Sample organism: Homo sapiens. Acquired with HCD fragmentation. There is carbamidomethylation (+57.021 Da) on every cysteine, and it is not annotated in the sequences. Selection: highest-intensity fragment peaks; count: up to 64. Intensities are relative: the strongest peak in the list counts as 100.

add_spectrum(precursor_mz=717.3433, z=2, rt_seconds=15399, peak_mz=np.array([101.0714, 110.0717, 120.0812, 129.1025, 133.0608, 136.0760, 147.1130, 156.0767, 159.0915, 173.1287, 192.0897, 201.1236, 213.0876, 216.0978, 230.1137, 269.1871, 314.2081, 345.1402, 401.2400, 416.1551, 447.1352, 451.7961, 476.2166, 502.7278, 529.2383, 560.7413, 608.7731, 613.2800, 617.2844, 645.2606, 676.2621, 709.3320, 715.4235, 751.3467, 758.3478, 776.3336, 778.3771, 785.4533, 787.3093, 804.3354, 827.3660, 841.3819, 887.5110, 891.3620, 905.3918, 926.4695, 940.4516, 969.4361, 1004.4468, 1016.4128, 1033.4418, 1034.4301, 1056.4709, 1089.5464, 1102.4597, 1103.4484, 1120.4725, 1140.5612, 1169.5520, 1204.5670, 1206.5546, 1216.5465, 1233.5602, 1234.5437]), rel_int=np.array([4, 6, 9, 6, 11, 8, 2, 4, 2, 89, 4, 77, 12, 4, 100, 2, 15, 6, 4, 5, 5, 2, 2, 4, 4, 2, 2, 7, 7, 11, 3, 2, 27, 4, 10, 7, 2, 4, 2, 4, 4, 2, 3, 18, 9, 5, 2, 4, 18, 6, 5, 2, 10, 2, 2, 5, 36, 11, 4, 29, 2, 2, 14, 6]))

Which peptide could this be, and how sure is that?
SLLSQM[+15.9949]LHYDPN - confident

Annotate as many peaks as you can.
ion	m/z
immonium Q	101.0714
immonium H	110.0717
y1	133.0608
immonium Y	136.0760
a2	173.1287
b2	201.1236
y2-NH3	213.0876
SQ internal	216.0978
y2	230.1137
b3	314.2081
y3	345.1402
b4	401.2400
HYD internal	416.1551
LSQM[+15.9949] internal	476.2166
LHYD internal	529.2383
y9++	560.7413
y10-NH3++	608.7731
y10++	617.2844
y5	645.2606
y6	758.3478
y7-CH4SO	841.3819
y7	905.3918
b8	926.4695
y8-NH3	1016.4128
y8	1033.4418
y9-CH4SO	1056.4709
b9	1089.5464
y9-H2O	1102.4597
y9-NH3	1103.4484
y9	1120.4725
b10	1204.5670
y10	1233.5602